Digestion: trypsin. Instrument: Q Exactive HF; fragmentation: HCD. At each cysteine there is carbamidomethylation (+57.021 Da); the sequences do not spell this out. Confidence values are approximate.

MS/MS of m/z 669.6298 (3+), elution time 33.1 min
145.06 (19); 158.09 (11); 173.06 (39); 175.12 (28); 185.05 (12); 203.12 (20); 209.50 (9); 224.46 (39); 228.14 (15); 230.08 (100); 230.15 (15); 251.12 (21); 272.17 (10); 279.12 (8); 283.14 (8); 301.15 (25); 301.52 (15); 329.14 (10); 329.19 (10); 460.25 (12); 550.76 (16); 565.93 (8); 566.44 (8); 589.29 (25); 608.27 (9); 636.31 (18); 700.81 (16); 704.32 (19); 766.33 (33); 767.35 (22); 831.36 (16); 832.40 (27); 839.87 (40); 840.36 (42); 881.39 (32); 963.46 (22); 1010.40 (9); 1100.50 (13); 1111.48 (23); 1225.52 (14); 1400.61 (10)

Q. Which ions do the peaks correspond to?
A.
m/z 145.06: a2+
m/z 158.09: y1-NH3+
m/z 173.06: b2+
m/z 175.12: y1+
m/z 230.08: b3+
m/z 251.12: int FM-CO
m/z 272.17: y2+
m/z 279.12: int FM
m/z 301.15: a4+
m/z 329.14: b4+
m/z 460.25: y4+
m/z 550.76: y9++
m/z 589.29: y5+
m/z 608.27: y10++
m/z 700.81: y12++
m/z 704.32: y6+
m/z 766.33: y13++
m/z 831.36: y14-NH3++
m/z 832.40: y7+
m/z 839.87: y14++
m/z 963.46: y8+
m/z 1100.50: y9+
m/z 1400.61: y12+

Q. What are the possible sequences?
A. DGGVFMNADHMKDQ[Deamidated]STPR
Confidence in the match: 0.98

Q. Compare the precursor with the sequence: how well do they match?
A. +2.7 ppm, based on a calculated m/z of 669.6280.